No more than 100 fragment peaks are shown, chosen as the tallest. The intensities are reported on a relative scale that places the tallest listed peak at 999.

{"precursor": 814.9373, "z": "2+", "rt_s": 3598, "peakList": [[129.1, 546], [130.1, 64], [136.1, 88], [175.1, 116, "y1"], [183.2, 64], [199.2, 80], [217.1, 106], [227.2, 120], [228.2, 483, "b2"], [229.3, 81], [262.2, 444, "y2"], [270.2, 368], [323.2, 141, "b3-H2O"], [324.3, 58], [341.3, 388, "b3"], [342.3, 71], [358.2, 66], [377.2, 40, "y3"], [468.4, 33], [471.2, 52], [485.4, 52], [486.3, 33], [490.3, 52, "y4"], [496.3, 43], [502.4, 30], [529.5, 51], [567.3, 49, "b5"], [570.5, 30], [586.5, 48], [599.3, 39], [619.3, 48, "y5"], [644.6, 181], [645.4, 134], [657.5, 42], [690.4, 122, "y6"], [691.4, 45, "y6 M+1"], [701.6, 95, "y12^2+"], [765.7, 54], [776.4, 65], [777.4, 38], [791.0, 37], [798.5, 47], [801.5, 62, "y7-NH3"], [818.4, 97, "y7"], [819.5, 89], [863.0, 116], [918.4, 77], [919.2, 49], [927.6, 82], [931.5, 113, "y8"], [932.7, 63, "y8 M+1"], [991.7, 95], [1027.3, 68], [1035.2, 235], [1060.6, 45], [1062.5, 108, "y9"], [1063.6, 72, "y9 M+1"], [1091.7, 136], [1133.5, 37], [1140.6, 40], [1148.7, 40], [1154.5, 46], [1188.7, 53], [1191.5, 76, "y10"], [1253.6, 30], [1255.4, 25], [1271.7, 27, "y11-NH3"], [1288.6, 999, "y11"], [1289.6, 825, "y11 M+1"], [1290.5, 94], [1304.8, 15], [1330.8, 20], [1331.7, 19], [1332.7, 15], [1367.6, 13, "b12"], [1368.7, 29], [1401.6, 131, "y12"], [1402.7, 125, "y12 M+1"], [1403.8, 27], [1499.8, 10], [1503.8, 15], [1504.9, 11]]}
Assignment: VKIPEMLQAEIDSR
Assignment confidence: 0.99
PTMs: none
Calculated mass: 1627.8603 Da
Share of listed intensity explained: 53%
Backbone bonds with an ion: 12 of 13
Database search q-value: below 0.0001
Protein's organism: Homo sapiens

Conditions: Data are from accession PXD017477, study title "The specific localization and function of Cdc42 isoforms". Derived from Homo sapiens. Recorded for this sample: strain: HEK; material: cell lysate; extract: GFP-Trap immunoprecipitation, on-bead trypsin/LysC digest; time: 2 days after transfection. Proteins were cut into peptides with trypsin. Mass spectrometer Orbitrap Fusion, fragmentation HCD. Fragments were measured at unit resolution, so match them within 0.5 m/z.